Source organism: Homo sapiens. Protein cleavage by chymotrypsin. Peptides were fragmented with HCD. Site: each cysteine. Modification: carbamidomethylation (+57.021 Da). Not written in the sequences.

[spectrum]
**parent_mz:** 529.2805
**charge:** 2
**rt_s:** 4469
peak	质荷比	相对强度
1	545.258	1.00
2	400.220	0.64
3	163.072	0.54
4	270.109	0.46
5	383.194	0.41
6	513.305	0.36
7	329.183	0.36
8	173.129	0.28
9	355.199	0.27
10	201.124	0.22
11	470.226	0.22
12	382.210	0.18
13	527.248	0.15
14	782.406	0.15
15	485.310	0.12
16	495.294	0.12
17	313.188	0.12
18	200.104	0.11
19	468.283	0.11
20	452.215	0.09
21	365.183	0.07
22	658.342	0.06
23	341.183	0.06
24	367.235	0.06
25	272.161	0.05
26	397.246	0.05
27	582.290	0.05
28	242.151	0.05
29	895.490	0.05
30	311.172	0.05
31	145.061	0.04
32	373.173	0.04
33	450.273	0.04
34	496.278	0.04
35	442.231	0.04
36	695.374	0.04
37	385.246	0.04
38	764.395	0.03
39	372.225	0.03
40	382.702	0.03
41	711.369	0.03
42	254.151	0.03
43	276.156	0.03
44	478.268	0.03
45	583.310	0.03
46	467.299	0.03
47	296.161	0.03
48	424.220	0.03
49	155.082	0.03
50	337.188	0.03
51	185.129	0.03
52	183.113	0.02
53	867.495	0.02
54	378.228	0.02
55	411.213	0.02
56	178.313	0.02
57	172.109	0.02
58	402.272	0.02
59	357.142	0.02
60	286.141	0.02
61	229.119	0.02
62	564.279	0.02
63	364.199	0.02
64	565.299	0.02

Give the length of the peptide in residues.
A total of 11 residues.

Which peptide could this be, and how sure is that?
SLQALPGDLSG (0.99)

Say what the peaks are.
{"145.061": "y2-H2O", "155.082": "internal PG", "163.072": "y2", "172.109": "internal QA-CO", "173.129": "a2", "183.113": "b2-H2O", "185.129": "internal AL", "200.104": "internal QA", "201.124": "b2", "229.119": "internal DL", "242.151": "internal LQ", "270.109": "internal PGD", "276.156": "y3", "286.141": "internal GDL", "311.172": "b3-H2O", "313.188": "internal LQA", "329.183": "b3", "372.225": "a4", "373.173": "y4-H2O", "382.210": "b4-H2O", "383.194": "b4-NH3", "400.220": "b4", "470.226": "internal PGDLS", "485.310": "a5", "495.294": "b5-H2O", "496.278": "b5-NH3", "513.305": "b5", "527.248": "y6-H2O", "545.258": "y6", "658.342": "y7", "711.369": "y8-H2O", "764.395": "b8-H2O", "782.406": "b8", "867.495": "a9", "895.490": "b9"}

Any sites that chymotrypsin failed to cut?
The enzyme failed to cut after L2 and L9, giving a count of 2.

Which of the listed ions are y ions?
y2, y3, y6 and y7.